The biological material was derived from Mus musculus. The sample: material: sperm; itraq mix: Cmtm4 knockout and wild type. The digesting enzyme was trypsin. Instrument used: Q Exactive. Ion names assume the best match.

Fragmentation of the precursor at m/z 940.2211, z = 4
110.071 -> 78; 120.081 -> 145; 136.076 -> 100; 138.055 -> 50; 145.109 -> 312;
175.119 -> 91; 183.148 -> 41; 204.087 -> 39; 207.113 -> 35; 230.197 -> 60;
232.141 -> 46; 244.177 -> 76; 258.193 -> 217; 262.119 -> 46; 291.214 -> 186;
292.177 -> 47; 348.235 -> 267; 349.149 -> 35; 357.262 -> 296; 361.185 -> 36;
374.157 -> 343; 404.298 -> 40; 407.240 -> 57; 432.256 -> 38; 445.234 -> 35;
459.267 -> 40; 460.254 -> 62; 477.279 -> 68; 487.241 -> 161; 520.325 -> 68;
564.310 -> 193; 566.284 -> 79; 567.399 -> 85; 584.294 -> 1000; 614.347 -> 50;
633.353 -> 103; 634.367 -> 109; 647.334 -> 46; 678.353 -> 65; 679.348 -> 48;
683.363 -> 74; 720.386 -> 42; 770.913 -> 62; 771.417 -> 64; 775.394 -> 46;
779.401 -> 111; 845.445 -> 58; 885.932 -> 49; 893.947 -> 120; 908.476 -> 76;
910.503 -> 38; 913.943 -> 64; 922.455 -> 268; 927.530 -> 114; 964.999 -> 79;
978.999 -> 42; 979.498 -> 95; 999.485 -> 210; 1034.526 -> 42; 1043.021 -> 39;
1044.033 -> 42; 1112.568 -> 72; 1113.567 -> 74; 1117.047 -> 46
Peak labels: 291.214: y(1) +K(+144.10); 348.235: y(2) +G; 477.279: y(3) +E; 564.310: y(4) +S; 678.353: y(5) +N; 779.401: y(6) +T; 999.485: y(8) +GY; 1112.568: y(9) +L; 244.177: b(1) +(+144.10)-V; 407.240: b(2) +Y; 520.325: b(3) +L; 634.367: b(4) +N; 927.530: b(6) +HR; 720.386: b(11)++; 770.913: b(12)++ +T; 893.947: b(14)++ +MD; 922.455: b(15)++ +G; 978.999: b(16)++ +I; 1043.021: b(17)++ +Q; 459.267: y(3)-H2O; 460.254: y(3)-NH3; 910.503: b(6)-NH3; 913.943: b(15)-NH3++; 262.119: internal FN; 349.149: internal NSF; 361.185: internal FNV; 110.071: imm H; 120.081: imm F; 136.076: imm Y; 145.109: intact tag; 771.417: b(12)++ 13C; 979.498: b(16)++ 13C; 1113.567: y(9) 13C
Best match: (+144.10)-VYLNHRPPFGNTMDGIQNSFNVLGYTNSEGK(+144.10) [almost certain, 99%]
Precursor mass error: -0.2 ppm
Source protein: Cilia- and flagella-associated protein 251 (Cfap251, E9Q743)
Residues whose order the peaks leave open: H5-R6, P7-N11, M13-D14, N18-V22, G24-Y25